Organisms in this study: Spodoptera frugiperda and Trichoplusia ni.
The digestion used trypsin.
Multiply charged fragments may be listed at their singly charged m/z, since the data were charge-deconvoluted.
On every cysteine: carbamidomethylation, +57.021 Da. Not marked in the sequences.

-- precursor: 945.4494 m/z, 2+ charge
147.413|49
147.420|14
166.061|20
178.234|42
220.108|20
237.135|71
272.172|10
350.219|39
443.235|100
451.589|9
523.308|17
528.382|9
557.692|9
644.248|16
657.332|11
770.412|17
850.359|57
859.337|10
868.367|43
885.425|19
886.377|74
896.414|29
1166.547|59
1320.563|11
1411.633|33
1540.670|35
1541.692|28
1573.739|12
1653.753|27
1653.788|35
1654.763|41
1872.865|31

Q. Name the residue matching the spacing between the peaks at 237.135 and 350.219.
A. They sit 113.084 apart, and that matches leucine or isoleucine (L/I) (residue mass 113.084).

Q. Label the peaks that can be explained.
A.
y2	272.172
y4	443.235
y6	657.332
y7	770.412
y8	885.425
y11	1166.547
y13	1411.633
y14	1540.670
y15	1653.753
b2	237.135
b3	350.219
y15 13C	1654.763

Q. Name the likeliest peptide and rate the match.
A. VHLENMGSHDIVDGNPR
Conf.: confident, 99%
Lower-ranked matches: none in contention

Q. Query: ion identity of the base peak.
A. The peak at m/z 443.235 is the ion y4, which here means the last 4 residues (GNPR), charge 1+.

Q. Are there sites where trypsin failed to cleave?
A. None present.

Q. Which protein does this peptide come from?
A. Spectrin beta chain, non-erythrocytic 2 (LOC118267743, A0A9R0DMT1, Spodoptera frugiperda), residues 124 to 140; the same sequence is also encoded elsewhere (other genes: 2).